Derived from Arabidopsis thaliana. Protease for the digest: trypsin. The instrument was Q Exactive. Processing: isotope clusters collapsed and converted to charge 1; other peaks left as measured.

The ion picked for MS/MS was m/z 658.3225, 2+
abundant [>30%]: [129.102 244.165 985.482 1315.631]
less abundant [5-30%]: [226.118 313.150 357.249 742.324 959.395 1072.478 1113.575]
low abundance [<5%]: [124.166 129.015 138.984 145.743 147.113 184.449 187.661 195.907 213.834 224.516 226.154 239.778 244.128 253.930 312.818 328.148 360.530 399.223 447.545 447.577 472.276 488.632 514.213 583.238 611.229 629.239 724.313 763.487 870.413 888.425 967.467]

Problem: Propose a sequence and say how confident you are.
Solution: SDKPTEADDIPK (99%)

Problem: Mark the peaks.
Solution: y9 at 985.482; precursor at 1315.631; y1-H2O at 129.102; y2 at 244.165; y10 at 1113.575; b9 at 959.395; b10 at 1072.478; b3-H2O at 313.150; y3 at 357.249; y1 at 147.113; int PTEADD at 629.239; y2-H2O at 226.154; int DK at 244.128; int PTEAD at 514.213; y8 at 888.425; y9-H2O at 967.467; y4 at 472.276; y8-H2O at 870.413; int PTE at 328.148